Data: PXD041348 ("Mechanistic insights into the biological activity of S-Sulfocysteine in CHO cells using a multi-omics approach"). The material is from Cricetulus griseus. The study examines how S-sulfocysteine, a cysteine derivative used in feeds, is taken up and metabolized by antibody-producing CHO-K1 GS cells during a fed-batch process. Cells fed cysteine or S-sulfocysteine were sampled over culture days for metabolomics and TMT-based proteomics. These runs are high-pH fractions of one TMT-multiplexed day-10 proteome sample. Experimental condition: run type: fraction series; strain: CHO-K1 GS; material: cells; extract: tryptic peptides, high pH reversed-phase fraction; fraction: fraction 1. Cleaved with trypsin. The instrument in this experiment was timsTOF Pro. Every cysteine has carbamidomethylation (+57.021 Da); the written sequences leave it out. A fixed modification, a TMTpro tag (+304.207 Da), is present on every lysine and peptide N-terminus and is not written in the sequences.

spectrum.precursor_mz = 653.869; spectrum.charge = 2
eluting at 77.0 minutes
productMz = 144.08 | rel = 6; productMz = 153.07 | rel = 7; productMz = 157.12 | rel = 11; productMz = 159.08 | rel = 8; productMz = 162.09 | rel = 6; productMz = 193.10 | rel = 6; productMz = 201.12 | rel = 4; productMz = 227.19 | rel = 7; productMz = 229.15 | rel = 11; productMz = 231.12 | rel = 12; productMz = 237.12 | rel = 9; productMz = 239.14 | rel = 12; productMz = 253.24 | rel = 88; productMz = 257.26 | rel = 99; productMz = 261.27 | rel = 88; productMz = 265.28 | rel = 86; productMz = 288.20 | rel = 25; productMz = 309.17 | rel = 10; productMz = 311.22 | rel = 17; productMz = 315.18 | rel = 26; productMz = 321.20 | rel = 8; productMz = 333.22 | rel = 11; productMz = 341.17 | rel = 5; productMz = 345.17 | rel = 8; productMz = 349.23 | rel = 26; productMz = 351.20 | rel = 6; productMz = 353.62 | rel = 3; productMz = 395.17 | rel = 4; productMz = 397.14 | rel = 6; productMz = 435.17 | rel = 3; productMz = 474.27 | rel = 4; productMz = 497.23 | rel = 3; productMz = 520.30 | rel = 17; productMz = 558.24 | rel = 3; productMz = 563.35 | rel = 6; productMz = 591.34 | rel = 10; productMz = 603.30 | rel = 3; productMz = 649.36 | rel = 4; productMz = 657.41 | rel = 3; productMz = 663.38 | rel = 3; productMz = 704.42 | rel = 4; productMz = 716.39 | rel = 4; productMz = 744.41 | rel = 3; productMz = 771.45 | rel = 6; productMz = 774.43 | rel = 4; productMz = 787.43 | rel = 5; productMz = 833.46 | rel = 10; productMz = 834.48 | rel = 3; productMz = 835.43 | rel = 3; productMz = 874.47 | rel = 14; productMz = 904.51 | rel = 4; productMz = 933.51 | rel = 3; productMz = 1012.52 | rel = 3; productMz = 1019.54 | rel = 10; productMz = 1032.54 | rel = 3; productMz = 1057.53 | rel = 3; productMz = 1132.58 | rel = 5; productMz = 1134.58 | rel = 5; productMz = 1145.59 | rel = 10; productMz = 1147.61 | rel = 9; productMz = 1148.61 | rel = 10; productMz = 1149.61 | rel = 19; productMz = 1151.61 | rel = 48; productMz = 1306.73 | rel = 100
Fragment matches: 288.20 y2 +LR, 474.27 y4 +AD, 603.30 y5 +E, 716.39 y6 +L, 787.43 y7 +A, 874.47 y8 +S, 520.30 b2 +QS, 591.34 b3 +A, 704.42 b4 +L, 833.46 b5 +E, 904.51 b6 +A, 1019.54 b7 +D, 563.35 a3, 1306.73 prec
Best match: QSALEADLR, 90%
Chemical formula: C49[13C]7H96N14[15N]2O19 | Calculated mass: 1305.7213 Da | Explained intensity: 23% | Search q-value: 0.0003 | Neutral mass: 1305.723 Da | Stretches of unproven order: L8-R9